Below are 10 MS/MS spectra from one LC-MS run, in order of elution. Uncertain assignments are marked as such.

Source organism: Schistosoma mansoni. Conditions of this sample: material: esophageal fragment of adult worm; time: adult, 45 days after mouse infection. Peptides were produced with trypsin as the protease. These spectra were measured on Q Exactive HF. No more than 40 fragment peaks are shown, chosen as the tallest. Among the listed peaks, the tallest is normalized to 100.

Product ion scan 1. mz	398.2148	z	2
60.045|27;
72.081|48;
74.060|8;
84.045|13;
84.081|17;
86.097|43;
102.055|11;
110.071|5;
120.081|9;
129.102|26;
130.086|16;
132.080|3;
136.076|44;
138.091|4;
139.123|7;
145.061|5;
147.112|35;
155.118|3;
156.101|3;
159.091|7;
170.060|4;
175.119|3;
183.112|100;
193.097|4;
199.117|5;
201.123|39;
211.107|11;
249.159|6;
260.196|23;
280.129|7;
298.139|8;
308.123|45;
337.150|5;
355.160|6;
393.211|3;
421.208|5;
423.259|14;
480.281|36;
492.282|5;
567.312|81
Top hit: EVSGYIK
How sure: 0.95
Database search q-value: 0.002
Peak annotations: y5+ 567.312; immonium V 72.081; internal SGY 308.123; immonium Y 136.076; immonium L/I 86.097; a2+ 201.123; y4+ 480.281; y1+ 147.112; immonium S 60.045; y1-H2O+ 129.102; y2+ 260.196; immonium K-NH3 84.081; y1-NH3+ 130.086; y3+ 423.259; immonium E-H2O 84.045; a1+ 102.055; b2-H2O+ 211.107; b3-H2O+ 298.139; b4-H2O+ 355.160; internal SGYI 421.208; internal SG 145.061

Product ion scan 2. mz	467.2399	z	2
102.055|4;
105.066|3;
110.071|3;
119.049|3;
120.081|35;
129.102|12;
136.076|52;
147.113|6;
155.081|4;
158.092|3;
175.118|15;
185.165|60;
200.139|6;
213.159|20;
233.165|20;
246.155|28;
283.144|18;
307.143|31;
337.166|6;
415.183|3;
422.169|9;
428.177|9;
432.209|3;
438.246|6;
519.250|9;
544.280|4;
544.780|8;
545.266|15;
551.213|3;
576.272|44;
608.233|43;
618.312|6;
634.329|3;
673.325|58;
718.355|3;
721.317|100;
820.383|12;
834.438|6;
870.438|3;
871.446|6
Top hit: LVLGEDC[Carbamidomethyl]K
How sure: 0.99
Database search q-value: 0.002
Protein match: Aspartate aminotransferase (G4VC15)
Residues: 84-91
Peak annotations: y6+ 721.317; a2+ 185.165; y5+ 608.233; y2+ 307.143; b2+ 213.159; y1-H2O+ 129.102; y7+ 820.383; y3+ 422.169; y1+ 147.113; immonium E 102.055; internal LGED 415.183; y4+ 551.213

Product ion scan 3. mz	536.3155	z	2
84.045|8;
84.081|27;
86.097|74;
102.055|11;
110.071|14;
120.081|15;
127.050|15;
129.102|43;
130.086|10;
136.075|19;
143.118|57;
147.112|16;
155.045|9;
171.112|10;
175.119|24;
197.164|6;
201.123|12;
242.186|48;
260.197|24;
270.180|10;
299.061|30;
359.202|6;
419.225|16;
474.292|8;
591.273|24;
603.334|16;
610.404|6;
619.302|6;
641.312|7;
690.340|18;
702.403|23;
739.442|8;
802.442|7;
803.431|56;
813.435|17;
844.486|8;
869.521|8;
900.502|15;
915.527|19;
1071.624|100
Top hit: RLNLLESAR
How sure: 0.85
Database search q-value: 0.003
Peak annotations: p+ 1071.624; immonium L/I 86.097; y1+ 175.119; y8+ 915.527; immonium E 102.055; b6+ 739.442; immonium E-H2O 84.045; y7+ 802.442; b5+ 610.404
Probably co-isolated: GNPTVEVDLK, charge 2, m/z 536.29; its peaks: y1+ 147.112; y2+ 260.197; y4+ 474.292; y5+ 603.334; y6+ 702.403; y8+ 900.502

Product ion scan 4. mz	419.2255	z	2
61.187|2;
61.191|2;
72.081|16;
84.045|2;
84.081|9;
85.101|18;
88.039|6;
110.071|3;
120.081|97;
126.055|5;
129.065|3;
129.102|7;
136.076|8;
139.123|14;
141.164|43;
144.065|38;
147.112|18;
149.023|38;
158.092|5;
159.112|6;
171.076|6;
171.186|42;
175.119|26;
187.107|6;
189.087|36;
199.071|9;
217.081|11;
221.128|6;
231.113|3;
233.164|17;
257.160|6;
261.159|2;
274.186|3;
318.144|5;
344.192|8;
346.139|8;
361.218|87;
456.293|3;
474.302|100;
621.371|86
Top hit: DTFISVR
How sure: 0.95
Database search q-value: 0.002
Protein match: Glycogen debranching enzyme (A0A3Q0KC14)
Residues: 1192-1198
Peak annotations: y4+ 474.302; immonium F 120.081; y3+ 361.218; y5+ 621.371; a2+ 189.087; y1+ 175.119; internal FI-CO 233.164; immonium V 72.081; b2+ 217.081; b2-H2O+ 199.071; b3-H2O+ 346.139; y3-NH3+ 344.192; internal SV-CO 159.112; internal SV 187.107; y2-NH3+ 257.160; a1+ 88.039; y1-NH3+ 158.092; y4-H2O+ 456.293; y2+ 274.186; internal FI 261.159

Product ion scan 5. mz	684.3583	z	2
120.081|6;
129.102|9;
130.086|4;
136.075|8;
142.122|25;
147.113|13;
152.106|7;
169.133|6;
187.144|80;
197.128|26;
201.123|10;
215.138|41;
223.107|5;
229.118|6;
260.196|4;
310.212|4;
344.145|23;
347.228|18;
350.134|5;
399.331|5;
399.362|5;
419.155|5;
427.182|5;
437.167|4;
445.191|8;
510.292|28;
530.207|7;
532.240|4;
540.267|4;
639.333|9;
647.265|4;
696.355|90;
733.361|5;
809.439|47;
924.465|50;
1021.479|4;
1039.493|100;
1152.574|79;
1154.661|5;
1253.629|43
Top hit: no peptide assigned

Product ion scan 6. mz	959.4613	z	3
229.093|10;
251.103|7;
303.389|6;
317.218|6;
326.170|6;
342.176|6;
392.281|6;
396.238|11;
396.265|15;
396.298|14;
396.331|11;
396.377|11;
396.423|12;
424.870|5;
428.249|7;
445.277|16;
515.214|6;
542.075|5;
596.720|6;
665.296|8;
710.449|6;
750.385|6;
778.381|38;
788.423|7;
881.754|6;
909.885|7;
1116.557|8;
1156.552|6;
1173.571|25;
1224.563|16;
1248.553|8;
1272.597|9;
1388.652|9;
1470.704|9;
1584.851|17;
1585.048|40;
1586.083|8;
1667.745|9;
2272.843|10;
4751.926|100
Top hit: no peptide assigned

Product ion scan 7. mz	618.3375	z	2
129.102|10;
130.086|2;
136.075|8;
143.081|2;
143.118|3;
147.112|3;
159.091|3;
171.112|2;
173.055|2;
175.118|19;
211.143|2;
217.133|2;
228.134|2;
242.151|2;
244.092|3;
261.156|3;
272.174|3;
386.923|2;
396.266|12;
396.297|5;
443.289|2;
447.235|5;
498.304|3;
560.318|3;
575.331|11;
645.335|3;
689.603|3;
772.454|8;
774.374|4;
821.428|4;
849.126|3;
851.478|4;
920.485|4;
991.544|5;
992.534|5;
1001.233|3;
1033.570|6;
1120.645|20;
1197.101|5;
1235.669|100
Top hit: none found

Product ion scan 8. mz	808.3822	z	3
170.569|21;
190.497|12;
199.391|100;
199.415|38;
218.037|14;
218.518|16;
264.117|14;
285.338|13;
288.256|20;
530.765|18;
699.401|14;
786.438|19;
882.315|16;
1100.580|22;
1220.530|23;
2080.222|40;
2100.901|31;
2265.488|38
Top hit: SSTC[Carbamidomethyl]GLDSTDWLNSLSPDQLVK
How sure: 0.60
Peak annotations: y10+ 1100.580; y7+ 786.438; y6+ 699.401

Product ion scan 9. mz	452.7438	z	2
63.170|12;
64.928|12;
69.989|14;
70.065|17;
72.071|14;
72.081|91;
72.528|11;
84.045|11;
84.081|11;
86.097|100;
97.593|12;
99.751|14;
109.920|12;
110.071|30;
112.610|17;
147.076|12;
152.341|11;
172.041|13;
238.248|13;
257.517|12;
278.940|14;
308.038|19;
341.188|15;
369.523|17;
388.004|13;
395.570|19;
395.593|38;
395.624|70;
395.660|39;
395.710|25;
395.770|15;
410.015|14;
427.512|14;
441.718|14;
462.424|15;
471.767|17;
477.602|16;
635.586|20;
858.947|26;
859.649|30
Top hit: unknown

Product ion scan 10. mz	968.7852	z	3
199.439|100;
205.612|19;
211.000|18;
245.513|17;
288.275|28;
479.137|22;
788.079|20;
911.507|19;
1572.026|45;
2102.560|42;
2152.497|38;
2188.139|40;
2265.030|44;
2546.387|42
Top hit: no confident match